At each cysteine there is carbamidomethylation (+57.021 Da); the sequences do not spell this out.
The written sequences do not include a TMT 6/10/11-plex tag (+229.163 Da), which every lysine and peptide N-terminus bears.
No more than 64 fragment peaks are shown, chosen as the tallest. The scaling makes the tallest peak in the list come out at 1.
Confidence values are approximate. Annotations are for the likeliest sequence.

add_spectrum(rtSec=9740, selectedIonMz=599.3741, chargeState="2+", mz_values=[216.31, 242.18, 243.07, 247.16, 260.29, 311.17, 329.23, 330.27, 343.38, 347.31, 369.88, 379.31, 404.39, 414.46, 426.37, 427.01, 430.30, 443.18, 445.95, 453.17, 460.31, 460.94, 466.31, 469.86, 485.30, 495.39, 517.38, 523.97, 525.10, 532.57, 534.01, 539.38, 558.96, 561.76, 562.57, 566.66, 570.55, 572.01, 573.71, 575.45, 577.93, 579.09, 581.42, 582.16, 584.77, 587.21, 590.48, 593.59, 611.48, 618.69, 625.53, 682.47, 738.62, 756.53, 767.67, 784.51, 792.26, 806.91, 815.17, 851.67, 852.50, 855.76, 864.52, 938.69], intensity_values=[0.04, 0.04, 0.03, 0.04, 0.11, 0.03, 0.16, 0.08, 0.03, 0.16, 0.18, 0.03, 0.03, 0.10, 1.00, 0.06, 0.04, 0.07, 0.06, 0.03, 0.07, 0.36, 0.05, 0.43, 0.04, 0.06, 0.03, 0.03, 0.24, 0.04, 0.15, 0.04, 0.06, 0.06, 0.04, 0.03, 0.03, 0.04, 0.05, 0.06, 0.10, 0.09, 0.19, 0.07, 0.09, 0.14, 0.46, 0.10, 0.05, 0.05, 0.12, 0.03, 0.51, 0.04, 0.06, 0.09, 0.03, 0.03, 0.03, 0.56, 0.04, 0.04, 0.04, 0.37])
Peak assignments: 260.29 [y2 +QL], 347.31 [y3 +S], 460.31 [y4 +L], 784.51 [y7 +PNI], 343.38 [b1 +L], 414.46 [b2 +A], 625.53 [b4 +PN], 738.62 [b5 +I], 851.67 [b6 +L], 938.69 [b7 +S], 329.23 [y3-H2O], 590.48 [precursor-H2O 2+], 852.50 [b6 M+1]
Top candidate: LAPNILSQL
P(correct): 0.99
Next best: none in contention
Formula: C52[13C]4H97N12[15N]O15; Precursor mass error: +0.4 ppm; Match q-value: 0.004; Protein's organism: Mus musculus; Neutral mass: 1196.734 Da; Peptide ends: one end was not made by the enzyme; Stretches of unproven order: P3-N4, Q8-L9

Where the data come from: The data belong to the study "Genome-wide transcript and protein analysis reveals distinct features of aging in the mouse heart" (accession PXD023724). organism=Mus musculus. Proteins were subjected to digestion with trypsin. Which instrument and fragmentation? Orbitrap Fusion and CID. The fragment scans are low resolution (about ±0.5 m/z).